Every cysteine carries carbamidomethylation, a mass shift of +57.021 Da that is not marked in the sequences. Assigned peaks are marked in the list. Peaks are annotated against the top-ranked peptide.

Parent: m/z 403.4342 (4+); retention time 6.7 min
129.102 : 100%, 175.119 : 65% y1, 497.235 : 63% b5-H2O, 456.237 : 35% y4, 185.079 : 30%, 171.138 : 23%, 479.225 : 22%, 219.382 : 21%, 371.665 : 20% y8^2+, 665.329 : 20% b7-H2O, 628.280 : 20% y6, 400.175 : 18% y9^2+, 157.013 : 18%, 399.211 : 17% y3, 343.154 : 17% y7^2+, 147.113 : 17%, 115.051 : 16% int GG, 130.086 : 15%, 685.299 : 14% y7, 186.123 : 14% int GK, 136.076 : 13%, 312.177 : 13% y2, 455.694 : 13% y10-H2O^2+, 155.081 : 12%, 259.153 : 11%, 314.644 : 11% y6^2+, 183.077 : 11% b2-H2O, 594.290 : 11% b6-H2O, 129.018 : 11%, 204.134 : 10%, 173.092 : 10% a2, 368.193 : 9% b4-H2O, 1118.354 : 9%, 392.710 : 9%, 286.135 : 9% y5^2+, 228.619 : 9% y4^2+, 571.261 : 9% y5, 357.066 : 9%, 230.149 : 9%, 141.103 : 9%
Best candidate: EAGKEPAEGGGGDGSHR
Assignment confidence: 99%
Modifications: none; Molecular formula: C63H99N23O27; Error: -0.2 ppm; Share of listed intensity explained: 55%; Backbone bonds with an ion: 9 of 16; Organism: Homo sapiens

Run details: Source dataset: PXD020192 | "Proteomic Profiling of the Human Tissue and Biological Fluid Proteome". This one is from Homo sapiens. Proteins were proteolysed with trypsin. For these measurements the instrument was Q Exactive HF and fragmentation was done by HCD.